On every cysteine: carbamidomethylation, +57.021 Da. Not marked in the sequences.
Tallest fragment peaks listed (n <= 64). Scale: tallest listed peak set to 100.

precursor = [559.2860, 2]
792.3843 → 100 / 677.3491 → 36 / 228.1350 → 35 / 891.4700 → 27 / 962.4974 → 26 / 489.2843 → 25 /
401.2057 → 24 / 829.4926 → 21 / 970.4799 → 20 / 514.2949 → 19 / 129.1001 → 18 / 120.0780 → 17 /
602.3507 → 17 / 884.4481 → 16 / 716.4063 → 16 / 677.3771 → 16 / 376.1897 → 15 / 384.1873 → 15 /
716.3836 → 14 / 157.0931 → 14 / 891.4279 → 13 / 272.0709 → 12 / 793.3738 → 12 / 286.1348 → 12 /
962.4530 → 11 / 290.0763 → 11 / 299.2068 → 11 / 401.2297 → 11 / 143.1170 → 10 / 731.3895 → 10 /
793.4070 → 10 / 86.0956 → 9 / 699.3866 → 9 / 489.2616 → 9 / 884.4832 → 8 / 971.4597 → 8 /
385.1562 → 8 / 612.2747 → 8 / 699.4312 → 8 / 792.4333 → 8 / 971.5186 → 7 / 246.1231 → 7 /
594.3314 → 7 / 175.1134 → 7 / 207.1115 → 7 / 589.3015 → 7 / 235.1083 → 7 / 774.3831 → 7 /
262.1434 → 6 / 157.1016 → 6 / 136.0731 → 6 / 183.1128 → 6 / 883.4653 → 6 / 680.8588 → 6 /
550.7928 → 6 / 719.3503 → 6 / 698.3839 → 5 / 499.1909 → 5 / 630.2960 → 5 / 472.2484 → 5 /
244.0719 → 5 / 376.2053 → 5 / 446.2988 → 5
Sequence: CQLNILDNK
Match probability: 99%
Modifications: only the fixed ones | Calculated mass: 1116.5597 Da | Explained intensity: 17% | Precursor neutral mass: 1116.557 Da | Stretches of unproven order: C1-Q2, D7-N8
Fragment ions: 86.0956: immonium L/I | 272.0709: b2-NH3 | 376.1897: y3 | 385.1562: b3-NH3 | 472.2484: y4-NH3 | 489.2616: y4 | 499.1909: b4-NH3 | 602.3507: y5 | 612.2747: b5-NH3 | 698.3839: y6-H2O | 716.3836: y6 | 829.4926: y7 | 971.4597: b8

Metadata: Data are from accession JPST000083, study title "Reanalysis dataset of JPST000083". The material is from Homo sapiens. Sample conditions: strain: 414C2 induced pluripotent stem cell line; material: cells. Digestion was done with trypsin. The mass spectrometer used for acquisition was TripleTOF 5600.